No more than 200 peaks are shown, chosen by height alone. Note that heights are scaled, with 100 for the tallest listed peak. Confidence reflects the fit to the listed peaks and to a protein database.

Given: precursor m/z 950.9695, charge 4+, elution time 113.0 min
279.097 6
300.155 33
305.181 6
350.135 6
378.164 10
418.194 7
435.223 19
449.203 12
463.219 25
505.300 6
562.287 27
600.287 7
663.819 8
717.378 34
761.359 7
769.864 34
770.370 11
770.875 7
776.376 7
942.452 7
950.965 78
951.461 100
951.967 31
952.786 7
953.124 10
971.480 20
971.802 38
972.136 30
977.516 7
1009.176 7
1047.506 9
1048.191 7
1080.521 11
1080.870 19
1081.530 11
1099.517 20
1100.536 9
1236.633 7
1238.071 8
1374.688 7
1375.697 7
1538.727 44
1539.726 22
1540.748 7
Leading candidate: LADYVVDIGPGAGVHGGQVVAEGTPDQVMNHPDSLTGK
How sure: 0.90
Formula: C164H258N46O56S; Calculated mass: 3799.8476 Da; Mass error: +0.4 ppm; Backbone bonds with an ion: 13 of 37; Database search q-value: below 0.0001; Organism: Pseudomonas aeruginosa
Annotation:
305.18	y3
505.30	y5
717.38	y7
1099.52	y10
663.82	y12++
1538.73	y14
769.86	y14++
971.48	y30+++
1009.18	y31+++
1047.51	y32+++
1080.52	y33+++
300.16	b3
463.22	b4
562.29	b5
776.38	b7
1081.53	b23++
761.36	y14-NH3++
435.22	a4
950.97	precursor++++
279.10	internal DY
350.14	internal ADY
378.16	internal DYV
449.20	internal ADYV
770.37	y14++ 13C
770.88	y14++ 13C2
1539.73	y14 13C

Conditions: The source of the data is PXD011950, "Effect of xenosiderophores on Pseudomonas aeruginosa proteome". Biological source: Pseudomonas aeruginosa PAO1. Digestion enzyme: trypsin. Spectra were acquired on Q Exactive.